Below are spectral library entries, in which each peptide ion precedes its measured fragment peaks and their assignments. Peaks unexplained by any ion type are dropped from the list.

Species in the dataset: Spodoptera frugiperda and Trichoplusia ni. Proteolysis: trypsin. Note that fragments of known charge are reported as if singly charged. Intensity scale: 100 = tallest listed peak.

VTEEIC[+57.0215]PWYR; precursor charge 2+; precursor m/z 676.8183
```text
mz 1253.564 intens 29 [y9]
mz 1235.554 intens 5 [y9-H2O]
mz 1152.516 intens 88 [y8]
mz 1134.505 intens 10 [y8-H2O]
mz 1023.473 intens 65 [y7]
mz 1005.461 intens 7 [y7-H2O]
mz 894.430 intens 63 [y6]
mz 781.346 intens 100 [y5]
mz 764.320 intens 6 [y5-NH3]
mz 621.315 intens 76 [y4]
mz 604.288 intens 8 [y4-NH3]
mz 572.294 intens 2 [b5]
mz 544.296 intens 2 [a5]
mz 524.263 intens 3 [y3]
mz 507.235 intens 1 [y3-NH3]
mz 473.226 intens 4 [internal TEEI]
mz 459.210 intens 12 [b4]
mz 447.204 intens 1 [internal PWY]
mz 444.169 intens 2 [internal C[+57.0215]PW]
mz 441.198 intens 3 [b4-H2O]
mz 431.214 intens 3 [a4]
mz 372.177 intens 2 [internal EEI]
mz 360.141 intens 17 [internal TEE]
mz 354.167 intens 2 [internal EEI-H2O]
mz 342.131 intens 2 [internal TEE-H2O]
mz 338.183 intens 6 [y2]
mz 330.167 intens 4 [b3]
mz 321.156 intens 2 [y2-NH3]
mz 312.156 intens 13 [b3-H2O]
mz 274.123 intens 2 [internal IC[+57.0215]]
mz 259.093 intens 11 [internal EE]
mz 243.135 intens 1 [internal EI]
mz 241.082 intens 4 [internal EE-H2O]
mz 231.098 intens 13 [internal TE]
mz 215.140 intens 1 [internal EI-CO]
mz 213.087 intens 4 [internal TE-H2O]
mz 203.103 intens 7 [internal TE-CO]
mz 201.124 intens 14 [b2]
mz 183.113 intens 15 [b2-H2O]
mz 175.119 intens 7 [y1]
mz 173.129 intens 19 [a2]
mz 133.043 intens 4 [imm(C(cam))]
```
How sure: 0.99

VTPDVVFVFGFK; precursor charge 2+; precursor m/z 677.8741
```text
mz 1154.626 intens 100 [y10]
mz 1057.569 intens 59 [y9]
mz 942.548 intens 37 [y8]
mz 843.476 intens 55 [y7]
mz 744.410 intens 62 [y6]
mz 597.341 intens 5 [y5]
mz 558.292 intens 5 [internal PDVVF]
mz 498.272 intens 22 [y4]
mz 411.226 intens 9 [internal PDVV]
mz 351.203 intens 9 [y3]
mz 346.212 intens 3 [internal VVF]
mz 312.155 intens 36 [internal PDV]
mz 213.087 intens 45 [internal PD]
mz 201.124 intens 15 [b2]
mz 185.092 intens 13 [internal PD-CO]
mz 173.129 intens 23 [a2]
mz 147.113 intens 5 [y1]
mz 120.081 intens 2 [imm(F)]
```
How sure: 0.99

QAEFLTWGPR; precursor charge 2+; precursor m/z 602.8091
```text
mz 1076.557 intens 25 [y9]
mz 1005.516 intens 90 [y8]
mz 987.512 intens 3 [y8-H2O]
mz 876.475 intens 78 [y7]
mz 729.407 intens 82 [y6]
mz 711.393 intens 2 [y6-H2O]
mz 616.322 intens 100 [y5]
mz 571.284 intens 9 [b5-H2O]
mz 515.273 intens 36 [y4]
mz 498.252 intens 3 [y4-NH3]
mz 459.189 intens 11 [b4-NH3]
mz 458.205 intens 6 [b4-H2O]
mz 329.193 intens 28 [y3]
mz 329.146 intens 9 [b3]
mz 312.167 intens 7 [y3-NH3]
mz 312.120 intens 19 [b3-NH3]
mz 311.136 intens 12 [b3-H2O]
mz 277.118 intens 3 [internal EF]
mz 272.172 intens 3 [y2]
mz 261.158 intens 2 [internal FL]
mz 255.146 intens 3 [y2-NH3]
mz 233.165 intens 6 [internal FL-CO]
mz 215.140 intens 3 [internal LT]
mz 200.103 intens 11 [b2]
mz 187.143 intens 3 [internal LT-CO]
mz 183.076 intens 8 [b2-NH3]
mz 182.093 intens 21 [b2-H2O]
mz 175.119 intens 7 [y1]
mz 172.108 intens 16 [a2]
mz 159.092 intens 3 [imm(W)]
mz 155.082 intens 14 [internal GP]
mz 120.081 intens 35 [imm(F)]
```
How sure: 0.99

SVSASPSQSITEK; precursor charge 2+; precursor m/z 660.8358
```text
mz 1134.565 intens 58 [y11]
mz 1116.545 intens 3 [y11-H2O]
mz 1047.541 intens 15 [y10]
mz 976.498 intens 46 [y9]
mz 958.483 intens 9 [y9-H2O]
mz 889.465 intens 100 [y8]
mz 705.377 intens 5 [y6]
mz 651.829 intens 2 [p-H2O^2]
mz 577.316 intens 10 [y5]
mz 490.288 intens 3 [y4]
mz 432.212 intens 2 [b5]
mz 414.197 intens 2 [b5-H2O]
mz 404.212 intens 2 [a5]
mz 400.182 intens 3 [internal SPSQ]
mz 377.204 intens 9 [y3]
mz 327.167 intens 6 [b4-H2O]
mz 313.151 intens 3 [internal PSQ]
mz 274.139 intens 10 [b3]
mz 256.130 intens 12 [b3-H2O]
mz 246.108 intens 6 [internal SAS]
mz 228.099 intens 2 [internal SAS-H2O]
mz 216.099 intens 2 [internal SQ]
mz 215.139 intens 24 [internal IT]
mz 187.144 intens 38 [internal IT-CO]
mz 187.108 intens 27 [b2]
mz 159.113 intens 56 [a2]
mz 159.076 intens 8 [internal SA]
mz 147.113 intens 1 [y1]
mz 131.081 intens 3 [internal SA-CO]
mz 129.102 intens 1 [y1-H2O]
```
How sure: 0.99

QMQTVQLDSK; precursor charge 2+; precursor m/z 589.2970
```text
mz 1049.536 intens 18 [y9]
mz 1013.469 intens 5 [b9-H2O]
mz 926.443 intens 47 [b8-H2O]
mz 918.491 intens 66 [y8]
mz 901.467 intens 54 [y8-NH3]
mz 900.479 intens 33 [y8-H2O]
mz 811.421 intens 7 [b7-H2O]
mz 790.432 intens 100 [y7]
mz 772.423 intens 6 [y7-H2O]
mz 698.330 intens 24 [b6-H2O]
mz 689.385 intens 59 [y6]
mz 573.290 intens 40 [y5-NH3]
mz 572.302 intens 19 [y5-H2O]
mz 570.267 intens 10 [b5-H2O]
mz 472.188 intens 22 [b4-NH3]
mz 471.203 intens 8 [b4-H2O]
mz 462.256 intens 46 [y4]
mz 388.165 intens 8 [b3]
mz 371.139 intens 38 [b3-NH3]
mz 370.154 intens 13 [b3-H2O]
mz 357.176 intens 10 [internal QLD]
mz 349.172 intens 40 [y3]
mz 331.163 intens 4 [y3-H2O]
mz 329.181 intens 10 [internal QTV]
mz 260.107 intens 24 [b2]
mz 243.079 intens 19 [b2-NH3]
mz 242.096 intens 22 [b2-H2O]
mz 234.145 intens 76 [y2]
mz 232.112 intens 24 [a2]
mz 230.114 intens 4 [internal QT]
mz 228.134 intens 6 [internal VQ]
mz 216.135 intens 9 [y2-H2O]
mz 212.103 intens 8 [internal QT-H2O]
mz 201.124 intens 4 [internal TV]
mz 147.113 intens 14 [y1]
mz 130.087 intens 6 [y1-NH3]
mz 129.102 intens 13 [y1-H2O]
```
How sure: 0.99